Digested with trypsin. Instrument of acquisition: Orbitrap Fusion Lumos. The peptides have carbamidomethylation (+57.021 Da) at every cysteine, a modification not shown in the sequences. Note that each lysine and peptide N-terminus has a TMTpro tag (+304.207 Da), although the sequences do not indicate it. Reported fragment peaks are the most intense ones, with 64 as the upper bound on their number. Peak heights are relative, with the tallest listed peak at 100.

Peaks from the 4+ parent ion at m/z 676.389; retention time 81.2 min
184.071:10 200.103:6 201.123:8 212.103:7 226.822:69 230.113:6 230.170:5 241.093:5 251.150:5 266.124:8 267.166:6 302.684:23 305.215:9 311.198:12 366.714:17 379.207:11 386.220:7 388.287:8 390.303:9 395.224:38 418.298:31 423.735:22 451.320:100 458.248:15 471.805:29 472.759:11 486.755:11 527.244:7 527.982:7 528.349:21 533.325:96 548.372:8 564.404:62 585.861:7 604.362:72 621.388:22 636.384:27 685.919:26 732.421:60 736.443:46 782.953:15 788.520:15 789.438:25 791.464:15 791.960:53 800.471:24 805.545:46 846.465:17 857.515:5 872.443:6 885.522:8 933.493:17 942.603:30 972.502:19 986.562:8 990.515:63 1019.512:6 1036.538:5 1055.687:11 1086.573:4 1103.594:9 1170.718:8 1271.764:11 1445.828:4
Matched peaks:
- y_1 +K, 451.32
- y_2 +L, 564.40
- y_4 +QL, 805.55
- y_5 +H, 942.60
- y_5^2, 471.81
- y_6 +L, 1055.69
- y_6^2, 528.35
- y_7 +D, 1170.72
- y_7^2, 585.86
- y_8 +T, 1271.76
- y_8^2, 636.38
- y_9^2 +V, 685.92
- y_10^2 +T, 736.44
- y_11^2 +Q, 800.47
- y_13^2 +GI, 885.52
- b_1 +I, 418.30
- b_2 +D, 533.33
- b_3 +A, 604.36
- b_4 +Q, 732.42
- b_5 +G, 789.44
- b_6 +G, 846.47
- b_7 +S, 933.49
- b_8 +G, 990.52
- b_9 +I, 1103.59
- y_4-NH3, 788.52
- y_11-H2O^2, 791.46
- y_11-NH3^2, 791.96
- b_8-H2O, 972.50
- b_9-NH3, 1086.57
- a_1, 390.30
- internal AQ, 200.10
- internal TV, 201.12
- internal QT-H2O, 212.10
- internal QT, 230.11
- internal LH, 251.15
- internal HQ, 266.12
- internal LHQ, 379.21
- cleaved tag, 305.22
Peptide: IDAQGGSGIQTVTDLHQLLK, confident
Mods: only the fixed ones | Formula: C106[13C]14H202N28[15N]4O37 | Calculated monoisotopic mass: 2701.5260 Da | Cleavages seen: 18 of 19 | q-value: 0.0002 | Observed mass: 2701.527 Da | Order taken from the database: Q17-L18